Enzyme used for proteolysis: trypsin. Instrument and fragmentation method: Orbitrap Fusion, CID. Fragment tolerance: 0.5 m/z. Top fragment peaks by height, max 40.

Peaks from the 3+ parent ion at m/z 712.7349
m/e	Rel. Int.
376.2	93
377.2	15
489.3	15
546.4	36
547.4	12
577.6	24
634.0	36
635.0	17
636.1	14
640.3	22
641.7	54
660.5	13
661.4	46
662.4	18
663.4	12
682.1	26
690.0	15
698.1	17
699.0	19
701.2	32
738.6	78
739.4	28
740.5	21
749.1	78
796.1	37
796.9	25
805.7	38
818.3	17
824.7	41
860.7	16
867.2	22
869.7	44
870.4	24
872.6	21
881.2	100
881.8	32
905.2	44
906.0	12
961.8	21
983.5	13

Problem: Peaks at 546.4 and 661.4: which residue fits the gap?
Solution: With a residue mass of 115.0, aspartate (D) matches the gap of 115.0.

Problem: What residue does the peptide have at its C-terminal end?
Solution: Lysine, i.e. K.

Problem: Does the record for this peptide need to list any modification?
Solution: Yes, it is modified: a TMT 6/10/11-plex tag on K17.

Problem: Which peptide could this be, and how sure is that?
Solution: DVLAQITELHQNLDGLK(tmt), very high

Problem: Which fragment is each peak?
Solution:
376.2 y(1) +K(tmt)
489.3 y(2) +L
546.4 y(3) +G
661.4 y(4) +D
577.6 y(8)^2+
634.0 y(9)^2+ +L
749.1 y(11)^2+ +TE
805.7 y(12)^2+ +I
869.7 y(13)^2+ +Q
905.2 y(14)^2+ +A
961.8 y(15)^2+ +L
641.7 y(15)^3+
640.3 b(6)
983.5 b(9) +TEL
682.1 b(12)^2+ +HQN
738.6 b(13)^2+ +L
796.1 b(14)^2+ +D
824.7 b(15)^2+ +G
881.2 b(16)^2+ +L
377.2 y(1) isotope
547.4 y(3) isotope
662.4 y(4) isotope